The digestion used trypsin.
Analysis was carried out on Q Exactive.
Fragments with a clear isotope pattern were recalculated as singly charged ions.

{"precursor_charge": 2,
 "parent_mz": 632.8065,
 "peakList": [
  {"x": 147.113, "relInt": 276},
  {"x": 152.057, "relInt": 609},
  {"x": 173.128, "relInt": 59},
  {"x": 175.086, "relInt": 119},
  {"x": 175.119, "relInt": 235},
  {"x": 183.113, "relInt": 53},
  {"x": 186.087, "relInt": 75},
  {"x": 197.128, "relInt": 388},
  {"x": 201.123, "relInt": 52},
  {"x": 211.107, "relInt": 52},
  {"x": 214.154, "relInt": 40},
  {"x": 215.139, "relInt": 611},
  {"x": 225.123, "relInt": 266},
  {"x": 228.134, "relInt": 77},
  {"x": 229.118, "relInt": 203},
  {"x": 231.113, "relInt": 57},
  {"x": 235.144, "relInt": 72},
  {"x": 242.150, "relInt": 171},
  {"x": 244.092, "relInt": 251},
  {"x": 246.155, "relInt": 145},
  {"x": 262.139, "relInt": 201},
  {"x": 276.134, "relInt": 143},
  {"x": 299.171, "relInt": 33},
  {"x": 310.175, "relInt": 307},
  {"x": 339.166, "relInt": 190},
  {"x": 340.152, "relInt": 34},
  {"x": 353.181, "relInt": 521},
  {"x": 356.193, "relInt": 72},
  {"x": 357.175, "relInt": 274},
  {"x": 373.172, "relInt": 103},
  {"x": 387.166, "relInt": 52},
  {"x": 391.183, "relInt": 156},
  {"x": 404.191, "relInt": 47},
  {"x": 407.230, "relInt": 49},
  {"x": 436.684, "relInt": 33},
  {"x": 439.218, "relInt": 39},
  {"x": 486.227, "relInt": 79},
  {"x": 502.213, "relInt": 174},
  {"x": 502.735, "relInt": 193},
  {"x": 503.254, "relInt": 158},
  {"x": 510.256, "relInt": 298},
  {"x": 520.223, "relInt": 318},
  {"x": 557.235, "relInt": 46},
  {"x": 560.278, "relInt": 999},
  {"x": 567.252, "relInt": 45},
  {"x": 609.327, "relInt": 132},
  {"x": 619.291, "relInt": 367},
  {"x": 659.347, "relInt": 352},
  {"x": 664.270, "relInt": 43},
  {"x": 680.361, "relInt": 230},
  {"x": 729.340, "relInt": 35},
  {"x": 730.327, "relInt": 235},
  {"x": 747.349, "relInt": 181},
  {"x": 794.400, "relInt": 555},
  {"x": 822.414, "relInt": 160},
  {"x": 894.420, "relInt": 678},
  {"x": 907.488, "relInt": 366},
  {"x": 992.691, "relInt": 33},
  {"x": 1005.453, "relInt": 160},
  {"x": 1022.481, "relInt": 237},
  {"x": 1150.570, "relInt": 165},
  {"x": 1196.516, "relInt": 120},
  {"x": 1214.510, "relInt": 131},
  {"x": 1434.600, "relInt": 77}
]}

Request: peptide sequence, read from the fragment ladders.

Converting the precursor at m/z 632.8065 (2+) to neutral mass gives 1263.598 Da.

y series, read from the C-terminus, beginning at water plus a proton (19.018):
y1 147.113: +128.095 = K
y2 262.139: +115.026 = D
y3 391.183: +129.044 = E
y4 520.223: +129.040 = E
y5 619.291: +99.068 = V
y6 747.349: +128.058 = Q
y7 894.420: +147.071 = F
y8 1022.481: +128.061 = Q
Step from the final y ion to the whole peptide (MH+): 242.12 = tentatively E + L/I, or K + N, order unknown

What the steps support is [242.12 Da]QFQVEEDK; they leave the rest open.

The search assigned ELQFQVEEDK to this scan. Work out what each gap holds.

242.12 Da is EL, whose residues add up to 242.127.
Calculated mass 1263.598 Da; observed 1263.598 Da.

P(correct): 99%
Peak identities: 147.113 (y1); 262.139 (y2); 391.183 (y3); 520.223 (y4); 619.291 (y5); 747.349 (y6); 894.420 (y7); 1022.481 (y8); 373.172 (y3-H2O); 502.213 (y4-H2O); 729.340 (y6-H2O); 730.327 (y6-NH3); 1005.453 (y8-NH3); 502.735 (y8-H2O²⁺); 225.123 (b2-H2O); 353.181 (b3-H2O); 215.139 (a2); 339.166 (QVE-H2O internal); 357.175 (QVE internal); 404.191 (QFQ internal)